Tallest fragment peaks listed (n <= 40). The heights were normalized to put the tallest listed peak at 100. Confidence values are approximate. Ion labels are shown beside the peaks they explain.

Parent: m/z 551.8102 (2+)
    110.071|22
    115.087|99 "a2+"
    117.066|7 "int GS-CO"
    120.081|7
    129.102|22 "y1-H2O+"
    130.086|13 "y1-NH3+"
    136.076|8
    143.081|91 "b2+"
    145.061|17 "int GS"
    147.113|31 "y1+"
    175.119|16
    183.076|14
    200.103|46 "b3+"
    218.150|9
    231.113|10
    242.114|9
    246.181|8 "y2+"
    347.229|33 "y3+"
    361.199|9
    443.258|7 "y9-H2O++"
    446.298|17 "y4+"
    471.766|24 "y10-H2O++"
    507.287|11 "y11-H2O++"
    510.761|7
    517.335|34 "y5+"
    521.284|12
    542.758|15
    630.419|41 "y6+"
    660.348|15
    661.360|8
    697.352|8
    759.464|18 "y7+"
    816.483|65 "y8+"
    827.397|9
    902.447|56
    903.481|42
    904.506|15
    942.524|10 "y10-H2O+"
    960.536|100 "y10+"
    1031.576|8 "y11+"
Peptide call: AAGSGELAVTVK
How sure: confident, 99%
Modifications: none
Elemental formula: C47H83N13O17
Calculated mass: 1101.6030 Da
Intensity explained: 71%
Bond coverage: 11 of 11
Protein match: Filamin B (Flnb, A0A0G2JXT8)
Position in protein: 481-492
Protein's organism: Rattus norvegicus
Observed mass: 1101.606 Da
Stretches of unproven order: none

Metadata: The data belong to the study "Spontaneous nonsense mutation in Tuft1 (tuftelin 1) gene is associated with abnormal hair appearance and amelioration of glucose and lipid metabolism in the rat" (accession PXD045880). Sample from Rattus norvegicus. Sample conditions: strain: BXH6 recombinant inbred; material: liver; genotype: Tuft1 nonsense mutant. For digestion, trypsin was used. Run on Orbitrap Exploris 480, fragmented with HCD.